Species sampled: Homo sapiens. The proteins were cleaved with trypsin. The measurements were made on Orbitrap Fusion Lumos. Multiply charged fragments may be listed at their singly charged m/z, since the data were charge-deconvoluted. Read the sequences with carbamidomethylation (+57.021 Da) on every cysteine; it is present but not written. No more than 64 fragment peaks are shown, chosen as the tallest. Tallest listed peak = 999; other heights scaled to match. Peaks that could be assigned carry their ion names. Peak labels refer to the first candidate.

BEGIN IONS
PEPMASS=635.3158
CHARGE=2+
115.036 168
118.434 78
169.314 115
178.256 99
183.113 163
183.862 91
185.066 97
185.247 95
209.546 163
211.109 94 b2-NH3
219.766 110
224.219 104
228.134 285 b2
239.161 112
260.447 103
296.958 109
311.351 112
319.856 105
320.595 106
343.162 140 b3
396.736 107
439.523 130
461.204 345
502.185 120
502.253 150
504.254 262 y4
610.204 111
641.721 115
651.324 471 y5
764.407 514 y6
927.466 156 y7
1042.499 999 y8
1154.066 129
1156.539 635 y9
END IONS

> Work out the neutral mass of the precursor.
First m/z − 1.00728, then × 2: 1268.617 Da.

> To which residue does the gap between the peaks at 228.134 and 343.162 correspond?
The observed gap, 115.028, agrees with the residue mass of aspartate (D), 115.027.

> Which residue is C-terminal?
Residue: lysine (K).

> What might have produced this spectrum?
1. LNDYIFSFDK[+8.0142] (99%)

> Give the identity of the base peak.
The ion at m/z 1042.499 is y8, corresponding to the last 8 residues (DYIFSFDK), charge 1+.

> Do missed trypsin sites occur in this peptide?
None were missed.

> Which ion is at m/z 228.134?
The peak at m/z 228.134 is b2: the first 2 residues (LN), charge 1+.

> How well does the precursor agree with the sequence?
By calculation the m/z is 635.3157, which means an error of +0.2 ppm.